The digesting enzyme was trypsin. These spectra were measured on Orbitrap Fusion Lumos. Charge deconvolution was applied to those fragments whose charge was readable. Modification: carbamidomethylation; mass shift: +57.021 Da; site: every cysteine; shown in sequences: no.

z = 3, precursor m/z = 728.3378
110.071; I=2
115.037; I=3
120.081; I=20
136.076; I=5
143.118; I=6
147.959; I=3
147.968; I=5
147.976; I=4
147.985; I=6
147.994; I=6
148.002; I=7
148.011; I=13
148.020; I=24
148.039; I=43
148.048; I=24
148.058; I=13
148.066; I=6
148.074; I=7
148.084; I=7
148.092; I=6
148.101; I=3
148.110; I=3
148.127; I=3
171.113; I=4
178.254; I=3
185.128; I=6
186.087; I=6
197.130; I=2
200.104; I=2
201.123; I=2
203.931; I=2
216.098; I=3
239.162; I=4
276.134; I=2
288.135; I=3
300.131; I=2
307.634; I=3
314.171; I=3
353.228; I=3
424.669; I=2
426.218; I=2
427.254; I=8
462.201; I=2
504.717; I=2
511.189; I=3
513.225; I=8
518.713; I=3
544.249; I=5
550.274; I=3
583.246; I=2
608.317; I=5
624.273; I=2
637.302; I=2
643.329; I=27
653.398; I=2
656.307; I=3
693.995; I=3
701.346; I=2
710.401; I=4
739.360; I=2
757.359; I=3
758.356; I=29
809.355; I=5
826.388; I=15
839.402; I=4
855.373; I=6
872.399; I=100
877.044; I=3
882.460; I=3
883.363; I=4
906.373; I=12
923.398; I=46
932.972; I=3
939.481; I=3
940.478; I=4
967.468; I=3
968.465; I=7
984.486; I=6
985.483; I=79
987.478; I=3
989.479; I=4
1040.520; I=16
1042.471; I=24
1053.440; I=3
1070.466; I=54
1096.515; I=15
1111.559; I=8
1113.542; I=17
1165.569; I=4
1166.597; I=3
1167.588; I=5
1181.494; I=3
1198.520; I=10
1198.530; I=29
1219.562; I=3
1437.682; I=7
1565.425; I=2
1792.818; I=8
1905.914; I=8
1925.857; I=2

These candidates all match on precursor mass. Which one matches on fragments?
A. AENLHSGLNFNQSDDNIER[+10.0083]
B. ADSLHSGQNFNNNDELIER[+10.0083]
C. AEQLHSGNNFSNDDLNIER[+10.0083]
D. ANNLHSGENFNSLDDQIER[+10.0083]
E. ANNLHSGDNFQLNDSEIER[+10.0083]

ANNLHSGDNFQLNDSEIER[+10.0083], labeled E. Matched b and y ions by option: 4 for A, 5 for B, 3 for C, 9 for D and 18 for E.

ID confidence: 99%
Ions assigned:
ion	m/z
H immonium	110.07
F immonium	120.08
y1	185.13
b2	186.09
int(FQ)	276.13
b3	300.13
y2	314.17
y3	427.25
b9²⁺	462.20
b5	550.27
b6	637.30
y5	643.33
b12²⁺	656.31
y6	758.36
b8	809.36
y7-NH3	855.37
y7	872.40
b9-NH3	906.37
b9	923.40
y8-H2O	967.47
y8-NH3	968.47
y8	985.48
a10	1042.47
b10-NH3	1053.44
b10	1070.47
y9-NH3	1096.52
y9	1113.54
b11-NH3	1181.49
b11	1198.52